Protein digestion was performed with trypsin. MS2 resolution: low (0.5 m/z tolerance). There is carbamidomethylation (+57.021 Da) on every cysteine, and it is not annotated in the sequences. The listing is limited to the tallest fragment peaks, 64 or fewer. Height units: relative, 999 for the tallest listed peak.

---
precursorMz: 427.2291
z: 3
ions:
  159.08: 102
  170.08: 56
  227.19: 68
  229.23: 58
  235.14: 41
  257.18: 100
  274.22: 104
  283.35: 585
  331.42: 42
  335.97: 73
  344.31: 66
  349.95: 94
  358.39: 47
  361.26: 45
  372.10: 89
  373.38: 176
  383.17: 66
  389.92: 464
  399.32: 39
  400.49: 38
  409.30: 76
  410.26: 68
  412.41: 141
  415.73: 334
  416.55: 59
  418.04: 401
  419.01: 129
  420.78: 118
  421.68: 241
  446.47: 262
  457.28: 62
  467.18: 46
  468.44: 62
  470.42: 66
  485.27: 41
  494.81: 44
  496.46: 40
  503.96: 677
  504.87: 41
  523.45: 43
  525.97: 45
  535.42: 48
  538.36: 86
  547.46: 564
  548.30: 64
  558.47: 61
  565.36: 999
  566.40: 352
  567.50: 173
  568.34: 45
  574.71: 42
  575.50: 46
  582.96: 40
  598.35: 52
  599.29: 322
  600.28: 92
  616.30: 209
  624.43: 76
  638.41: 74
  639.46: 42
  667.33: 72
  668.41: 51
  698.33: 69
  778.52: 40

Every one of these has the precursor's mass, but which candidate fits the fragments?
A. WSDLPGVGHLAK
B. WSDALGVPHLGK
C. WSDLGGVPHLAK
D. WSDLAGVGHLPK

Answer C: WSDLGGVPHLAK.

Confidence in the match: secure
Interpreted peaks:
imm. W	159.08
b2	274.22
y5++	283.35
y8++	389.92
precursor-H2O+++	421.68
y9++	446.47
y4	468.44
y10++	503.96
y11-H2O++	538.36
y11++	547.46
y5	565.36
y5 iso1	566.40
b6	616.30
y8	778.52